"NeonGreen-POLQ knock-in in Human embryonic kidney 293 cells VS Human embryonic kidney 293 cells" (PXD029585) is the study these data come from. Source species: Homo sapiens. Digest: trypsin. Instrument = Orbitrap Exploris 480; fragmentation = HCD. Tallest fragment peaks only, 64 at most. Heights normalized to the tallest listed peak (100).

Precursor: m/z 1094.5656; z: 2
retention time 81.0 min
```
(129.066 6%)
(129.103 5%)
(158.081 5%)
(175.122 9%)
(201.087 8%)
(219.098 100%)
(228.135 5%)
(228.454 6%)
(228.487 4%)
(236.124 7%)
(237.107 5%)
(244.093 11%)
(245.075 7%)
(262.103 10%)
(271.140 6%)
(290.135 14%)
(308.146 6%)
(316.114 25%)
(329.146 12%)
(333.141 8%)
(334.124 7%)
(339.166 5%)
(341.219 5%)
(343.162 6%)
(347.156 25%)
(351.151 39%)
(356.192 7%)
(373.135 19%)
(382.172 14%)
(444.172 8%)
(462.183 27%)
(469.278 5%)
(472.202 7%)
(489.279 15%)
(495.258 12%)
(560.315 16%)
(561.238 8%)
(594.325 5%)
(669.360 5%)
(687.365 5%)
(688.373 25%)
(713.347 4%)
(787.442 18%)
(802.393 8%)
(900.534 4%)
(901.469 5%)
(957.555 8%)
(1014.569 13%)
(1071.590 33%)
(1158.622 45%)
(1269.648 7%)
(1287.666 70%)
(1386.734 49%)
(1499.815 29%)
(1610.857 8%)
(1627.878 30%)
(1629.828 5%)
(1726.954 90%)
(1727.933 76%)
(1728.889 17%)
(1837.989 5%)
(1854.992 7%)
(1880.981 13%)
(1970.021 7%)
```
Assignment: QGEELEVVQKEVAEM[+15.9949]LKGR 0.55; alternatively GASTPSEKLYRDLHNQMIK 0.05
Precursor neutral mass: 2187.117 Da
Fragment matches (first sequence): y15-H2O at 1726.954, y15-NH3 at 1727.933, y11-NH3 at 1287.666, y12-NH3 at 1386.734, y10-H2O at 1158.622, internal GEE at 316.114, y1 at 175.122, b4 at 444.172, b11 at 1269.648